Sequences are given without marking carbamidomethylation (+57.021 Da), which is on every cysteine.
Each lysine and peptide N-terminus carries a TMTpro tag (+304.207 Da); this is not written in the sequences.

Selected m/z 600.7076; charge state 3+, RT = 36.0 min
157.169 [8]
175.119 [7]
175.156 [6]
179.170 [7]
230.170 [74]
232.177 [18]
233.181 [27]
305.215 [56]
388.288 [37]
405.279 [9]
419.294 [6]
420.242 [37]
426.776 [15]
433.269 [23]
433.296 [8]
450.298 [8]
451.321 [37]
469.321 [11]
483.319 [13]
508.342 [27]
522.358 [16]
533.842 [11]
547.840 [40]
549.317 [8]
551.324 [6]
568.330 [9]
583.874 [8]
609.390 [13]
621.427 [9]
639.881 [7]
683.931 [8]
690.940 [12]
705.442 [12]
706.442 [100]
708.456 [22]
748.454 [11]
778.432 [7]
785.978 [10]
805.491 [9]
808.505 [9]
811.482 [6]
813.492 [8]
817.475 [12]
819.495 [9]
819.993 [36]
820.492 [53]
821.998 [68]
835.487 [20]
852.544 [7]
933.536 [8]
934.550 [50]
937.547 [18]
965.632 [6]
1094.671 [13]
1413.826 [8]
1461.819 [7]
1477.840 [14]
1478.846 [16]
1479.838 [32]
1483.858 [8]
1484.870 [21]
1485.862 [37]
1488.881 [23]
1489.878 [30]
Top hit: DKIEPSAK
Confidence: near certain, 99%
Formula: C62[13C]21H141N13[15N]6O23
Precursor mass error: +2.0 ppm
Matched intensity: 32%
Protein: Ataxin-2 (ATXN2, Q99700)
Protein positions: 834-841
Species: Homo sapiens
Measured neutral mass: 1799.101 Da
Residues the ladder does not order: none
Interpreted peaks:
y4: 706.442
cleaved tag: 305.215
b4++: 547.840
y1: 451.321
b1: 420.242
y5: 835.487
y2: 522.358
b2++: 426.776
b3++: 483.319
y3: 609.390
b4: 1094.671
y5-H2O: 817.475
y7++: 690.940
b6++: 639.881
b2: 852.544
b3: 965.632

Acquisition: Proteolytic enzyme: trypsin. Acquired with HCD fragmentation.